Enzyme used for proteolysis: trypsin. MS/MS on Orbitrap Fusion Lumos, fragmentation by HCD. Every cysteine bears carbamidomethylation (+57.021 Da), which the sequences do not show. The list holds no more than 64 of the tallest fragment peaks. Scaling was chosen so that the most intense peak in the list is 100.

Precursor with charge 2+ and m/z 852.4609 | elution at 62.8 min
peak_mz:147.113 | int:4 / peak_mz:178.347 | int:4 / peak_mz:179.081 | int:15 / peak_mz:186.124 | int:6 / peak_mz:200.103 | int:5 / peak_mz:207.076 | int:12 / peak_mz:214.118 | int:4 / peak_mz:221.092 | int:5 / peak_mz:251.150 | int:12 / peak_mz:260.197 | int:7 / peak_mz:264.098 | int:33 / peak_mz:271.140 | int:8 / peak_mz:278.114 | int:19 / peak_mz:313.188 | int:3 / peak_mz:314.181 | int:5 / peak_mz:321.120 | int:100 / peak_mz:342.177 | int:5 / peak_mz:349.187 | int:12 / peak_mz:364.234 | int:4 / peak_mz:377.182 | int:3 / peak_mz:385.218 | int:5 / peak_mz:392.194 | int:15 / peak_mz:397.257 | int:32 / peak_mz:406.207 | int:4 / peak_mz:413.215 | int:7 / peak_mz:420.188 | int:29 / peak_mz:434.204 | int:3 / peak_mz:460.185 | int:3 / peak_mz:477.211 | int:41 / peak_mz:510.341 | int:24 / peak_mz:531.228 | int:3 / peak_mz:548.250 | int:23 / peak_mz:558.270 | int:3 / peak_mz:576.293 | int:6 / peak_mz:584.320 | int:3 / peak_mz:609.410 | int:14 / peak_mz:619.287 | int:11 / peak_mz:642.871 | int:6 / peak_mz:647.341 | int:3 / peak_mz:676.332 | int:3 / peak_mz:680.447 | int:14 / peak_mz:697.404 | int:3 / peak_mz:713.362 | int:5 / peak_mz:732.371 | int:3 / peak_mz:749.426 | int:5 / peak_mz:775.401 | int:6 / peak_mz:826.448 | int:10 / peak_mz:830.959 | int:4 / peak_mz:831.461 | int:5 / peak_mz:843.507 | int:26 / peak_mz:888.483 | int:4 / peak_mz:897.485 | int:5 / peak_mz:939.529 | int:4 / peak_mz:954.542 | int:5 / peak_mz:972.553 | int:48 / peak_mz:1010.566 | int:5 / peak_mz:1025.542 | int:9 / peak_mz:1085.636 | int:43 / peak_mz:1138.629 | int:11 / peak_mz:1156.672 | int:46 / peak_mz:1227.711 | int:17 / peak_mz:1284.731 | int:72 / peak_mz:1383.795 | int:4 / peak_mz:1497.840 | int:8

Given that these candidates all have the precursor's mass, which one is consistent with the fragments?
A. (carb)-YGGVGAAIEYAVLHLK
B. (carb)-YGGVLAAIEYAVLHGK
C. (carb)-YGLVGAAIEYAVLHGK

Final answer: A, (carb)-YGGVGAAIEYAVLHLK. Looking at matched b and y ions, we get 24 for A, 10 for B and 6 for C.

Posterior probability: 0.90
Assignments: 147.113 = y1 | 260.197 = y2 | 397.257 = y3 | 510.341 = y4 | 609.410 = y5 | 680.447 = y6 | 843.507 = y7 | 972.553 = y8 | 1085.636 = y9 | 1156.672 = y10 | 1227.711 = y11 | 1284.731 = y12 | 642.871 = y12++ | 1383.795 = y13 | 1497.840 = y15 | 749.426 = y15++ | 207.076 = b1 | 264.098 = b2 | 321.120 = b3 | 420.188 = b4 | 477.211 = b5 | 548.250 = b6 | 619.287 = b7 | 732.371 = b8 | 954.542 = y8-H2O | 179.081 = a1 | 392.194 = a4 | 200.103 = internal GAA | 214.118 = internal GGV | 251.150 = internal LH | 271.140 = internal GGVG | 313.188 = internal GAAI | 364.234 = internal LHL